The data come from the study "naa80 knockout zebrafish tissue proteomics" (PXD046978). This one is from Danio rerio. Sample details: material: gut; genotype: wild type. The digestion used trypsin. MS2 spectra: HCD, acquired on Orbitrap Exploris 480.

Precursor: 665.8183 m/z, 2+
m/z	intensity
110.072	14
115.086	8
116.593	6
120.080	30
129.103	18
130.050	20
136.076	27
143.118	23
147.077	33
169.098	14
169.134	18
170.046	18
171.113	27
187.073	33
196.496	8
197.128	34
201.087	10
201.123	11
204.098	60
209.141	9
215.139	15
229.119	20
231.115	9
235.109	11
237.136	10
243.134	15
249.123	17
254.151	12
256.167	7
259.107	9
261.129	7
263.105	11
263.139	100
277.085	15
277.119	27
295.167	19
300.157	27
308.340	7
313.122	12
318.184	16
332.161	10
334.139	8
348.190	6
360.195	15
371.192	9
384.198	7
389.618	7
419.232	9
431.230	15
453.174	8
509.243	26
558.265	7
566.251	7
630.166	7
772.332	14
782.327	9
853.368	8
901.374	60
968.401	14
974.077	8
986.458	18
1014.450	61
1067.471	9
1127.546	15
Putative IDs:
1. HVFGESDELIGQ (confidence 0.99)
Formula: C58H87N15O21; Theoretical neutral mass: 1329.6201 Da; Error: +1.5 ppm; Precursor neutral mass: 1329.622 Da; Peptide ends: one end was not made by the enzyme
Assigned peaks: 110.07 = Imm-H, 120.08 = Imm-F, 130.05 = y1-NH3, 147.08 = y1, 187.07 = y2-NH3, 204.10 = y2, 209.14 = a2, 237.14 = b2, 300.16 = y3-NH3, 334.14 = int(FGE), 384.20 = b3, 772.33 = b7, 901.37 = b8, 986.46 = a9, 1014.45 = b9, 1127.55 = b10